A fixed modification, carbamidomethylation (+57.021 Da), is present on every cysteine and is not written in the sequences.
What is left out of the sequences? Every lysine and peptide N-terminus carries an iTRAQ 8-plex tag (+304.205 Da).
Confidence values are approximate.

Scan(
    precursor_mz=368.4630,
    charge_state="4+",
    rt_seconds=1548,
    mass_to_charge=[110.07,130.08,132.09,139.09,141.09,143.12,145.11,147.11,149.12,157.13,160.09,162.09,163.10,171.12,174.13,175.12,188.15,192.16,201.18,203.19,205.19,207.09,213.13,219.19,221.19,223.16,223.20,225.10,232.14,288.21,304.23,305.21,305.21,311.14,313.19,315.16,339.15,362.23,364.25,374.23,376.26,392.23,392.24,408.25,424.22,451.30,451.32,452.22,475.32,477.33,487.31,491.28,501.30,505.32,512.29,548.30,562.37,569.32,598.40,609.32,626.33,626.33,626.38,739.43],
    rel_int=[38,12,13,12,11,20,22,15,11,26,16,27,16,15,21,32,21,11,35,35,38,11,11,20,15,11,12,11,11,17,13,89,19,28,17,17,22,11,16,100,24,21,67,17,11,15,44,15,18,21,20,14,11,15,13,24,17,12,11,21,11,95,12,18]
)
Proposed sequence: ADGLALGGSHLR, probability 0.99
Calculated mass: 1469.8257 Da | Precursor mass error: -1.9 ppm | Cleavages seen: 9 of 11 | Neutral mass: 1469.823 Da | Residues whose order the peaks leave open: L4-A5, H10-L11
Marked peaks: y1 +R at 175.12, y3 2+ +HL at 213.13, y4 +S at 512.29, y5 +G at 569.32, y6 +G at 626.33, y7 +L at 739.43, b1 +A at 376.26, b2 +D at 491.28, b3 +G at 548.30, y6-NH3 at 609.32, imm. H at 110.07, cleaved tag at 305.21

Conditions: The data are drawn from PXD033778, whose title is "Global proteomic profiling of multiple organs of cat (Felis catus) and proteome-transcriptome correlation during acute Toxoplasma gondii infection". Material from Felis catus was analysed. Experimental condition: time: 7 days post-infection. The digesting enzyme was trypsin. Instrument of acquisition: TripleTOF 5600.